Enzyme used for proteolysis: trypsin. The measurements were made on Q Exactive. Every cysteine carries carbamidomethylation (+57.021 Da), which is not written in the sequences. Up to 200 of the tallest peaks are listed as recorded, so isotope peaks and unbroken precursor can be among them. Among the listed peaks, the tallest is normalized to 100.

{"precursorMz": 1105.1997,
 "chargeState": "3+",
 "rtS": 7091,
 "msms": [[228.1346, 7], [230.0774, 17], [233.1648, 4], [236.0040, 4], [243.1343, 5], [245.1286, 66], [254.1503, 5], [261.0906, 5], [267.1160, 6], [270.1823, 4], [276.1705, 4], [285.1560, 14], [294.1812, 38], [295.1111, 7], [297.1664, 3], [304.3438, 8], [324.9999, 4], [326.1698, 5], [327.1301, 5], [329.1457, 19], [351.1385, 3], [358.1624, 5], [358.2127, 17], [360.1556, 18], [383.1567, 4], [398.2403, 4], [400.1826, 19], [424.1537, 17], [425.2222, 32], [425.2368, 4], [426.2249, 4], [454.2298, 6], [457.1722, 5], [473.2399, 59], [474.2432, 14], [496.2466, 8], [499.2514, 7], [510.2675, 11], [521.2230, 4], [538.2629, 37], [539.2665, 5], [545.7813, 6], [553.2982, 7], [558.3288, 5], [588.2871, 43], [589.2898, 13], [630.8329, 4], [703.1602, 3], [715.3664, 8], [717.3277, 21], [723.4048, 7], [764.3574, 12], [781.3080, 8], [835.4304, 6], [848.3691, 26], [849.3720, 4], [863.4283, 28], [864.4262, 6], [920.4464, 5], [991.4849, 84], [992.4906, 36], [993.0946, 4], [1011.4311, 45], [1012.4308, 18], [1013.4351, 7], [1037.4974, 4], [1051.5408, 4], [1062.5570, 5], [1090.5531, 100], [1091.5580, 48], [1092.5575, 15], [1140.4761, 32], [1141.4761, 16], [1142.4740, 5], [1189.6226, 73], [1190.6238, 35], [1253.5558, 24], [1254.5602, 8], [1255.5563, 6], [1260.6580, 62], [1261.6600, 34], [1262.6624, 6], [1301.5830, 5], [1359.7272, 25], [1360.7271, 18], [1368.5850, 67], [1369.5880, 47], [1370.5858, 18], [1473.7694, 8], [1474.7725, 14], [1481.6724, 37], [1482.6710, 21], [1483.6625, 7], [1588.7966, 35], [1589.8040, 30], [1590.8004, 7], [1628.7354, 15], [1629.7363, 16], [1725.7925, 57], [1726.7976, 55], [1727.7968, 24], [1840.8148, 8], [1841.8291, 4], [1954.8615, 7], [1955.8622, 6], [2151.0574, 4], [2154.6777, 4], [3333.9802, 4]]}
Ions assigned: 228.1346 [int. VQ] | 230.0774 [int. ND] | 243.1343 [int. LE] | 245.1286 [int. PF] | 254.1503 [b3-18] | 261.0906 [int. ME] | 267.1160 [int. YM-28] | 270.1823 [int. VVA] | 276.1705 [y2-18] | 285.1560 [int. AVN] | 294.1812 [y2] | 295.1111 [int. YM] | 326.1698 [int. PEV] | 327.1301 [int. NDP] | 329.1457 [int. VND] | 358.1624 [int. DLE] | 358.2127 [int. PFI] | 360.1556 [int. DPF] | 398.2403 [int. QVVA] | 400.1826 [int. AVND] | 424.1537 [int. EYM] | 425.2222 [y3] | 426.2249 [y3 M+1] | 454.2298 [int. PEVQ] | 473.2399 [int. DPFI] | 474.2432 [int. DPFI M+1] | 496.2466 [b9(2+)] | 510.2675 [a5] | 521.2230 [int. DLEY] | 538.2629 [b5] | 539.2665 [b5 M+1] | 545.7813 [b10(2+)] | 553.2982 [int. PEVQV] | 588.2871 [y4] | 589.2898 [y4 M+1] | 630.8329 [b12(2+)] | 715.3664 [int. PFIDLE] | 717.3277 [y5] | 764.3574 [b7] | 835.4304 [a8] | 848.3691 [y6] | 849.3720 [y6 M+1] | 863.4283 [b8] | 864.4262 [b8 M+1] | 991.4849 [b9] | 992.4906 [b9 M+1] | 1011.4311 [y7] | 1012.4308 [y7 M+1] | 1013.4351 [y7 M+2] | 1062.5570 [a10] | 1090.5531 [b10] | 1091.5580 [b10 M+1] | 1092.5575 [b10 M+2] | 1140.4761 [y8] | 1141.4761 [y8 M+1] | 1142.4740 [y8 M+2] | 1189.6226 [b11] | 1190.6238 [b11 M+1] | 1253.5558 [y9] | 1254.5602 [y9 M+1] | 1255.5563 [y9 M+2] | 1260.6580 [b12] | 1261.6600 [b12 M+1] | 1262.6624 [b12 M+2] | 1359.7272 [b13] | 1360.7271 [b13 M+1] | 1368.5850 [y10] | 1369.5880 [y10 M+1] | 1370.5858 [y10 M+2] | 1473.7694 [b14] | 1481.6724 [y11] | 1482.6710 [y11 M+1] | 1483.6625 [y11 M+2] | 1588.7966 [b15] | 1589.8040 [b15 M+1] | 1590.8004 [b15 M+2] | 1628.7354 [y12] | 1629.7363 [y12 M+1] | 1725.7925 [y13] | 1726.7976 [y13 M+1] | 1727.7968 [y13 M+2] | 1840.8148 [y14] | 1841.8291 [y14 M+1] | 1954.8615 [y15] | 1955.8622 [y15 M+1]
Candidate: ASLEHPEVQVVAVNDPFIDLEYMEYMFK
Reliability: 99%
Lower-ranked matches: nothing close
Formula: C152H225N33O46S2 | Calculated mass: 3312.5723 Da | Precursor error: +1.5 ppm | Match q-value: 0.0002 | Measured neutral mass: 3312.577 Da | Residues whose order the peaks leave open: A1-H5, P6-E7, F27-K28